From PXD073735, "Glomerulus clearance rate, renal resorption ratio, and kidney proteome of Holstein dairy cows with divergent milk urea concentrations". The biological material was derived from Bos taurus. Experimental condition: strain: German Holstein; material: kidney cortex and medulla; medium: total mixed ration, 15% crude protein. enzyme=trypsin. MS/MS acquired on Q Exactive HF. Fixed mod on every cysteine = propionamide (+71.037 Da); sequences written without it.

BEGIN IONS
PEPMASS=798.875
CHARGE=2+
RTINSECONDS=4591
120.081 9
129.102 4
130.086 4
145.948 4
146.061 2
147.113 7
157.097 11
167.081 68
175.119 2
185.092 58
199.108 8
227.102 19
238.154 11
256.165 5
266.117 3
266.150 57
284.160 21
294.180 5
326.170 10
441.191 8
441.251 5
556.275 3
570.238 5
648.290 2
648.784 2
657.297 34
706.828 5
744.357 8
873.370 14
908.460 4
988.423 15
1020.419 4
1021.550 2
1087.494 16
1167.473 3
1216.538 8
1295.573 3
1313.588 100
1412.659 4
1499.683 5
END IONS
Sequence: PSVPEVDESTDFFK (99%)
Modifications: none | Formula: C72H105N15O26 | Share of listed intensity explained: 90% | Cleavages seen: 11 of 13 | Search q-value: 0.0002 | Source protein: 10-formyltetrahydrofolate dehydrogenase (ALDH1L1, E1BMG9) | Neutral mass: 1595.735 Da | Order taken from the database: D7-E8, S9-T10
Peak annotations: 120.08 Imm-F; 129.10 y1-18; 130.09 y1-17; 147.11 y1; 157.10 a2; 167.08 b2-18; 185.09 b2; 199.11 internal PE-28; 227.10 internal PE; 256.17 a3; 266.15 b3-18; 284.16 b3; 294.18 y2; 326.17 internal VPE; 441.25 y3; 556.28 y4; 570.24 internal PEVDE; 648.29 y11-18^2; 648.78 y11-17^2; 657.30 y11^2; 706.83 y12^2; 744.36 y6; 988.42 y8; 1087.49 y9; 1216.54 y10; 1295.57 y11-18; 1313.59 y11; 1412.66 y12; 1499.68 y13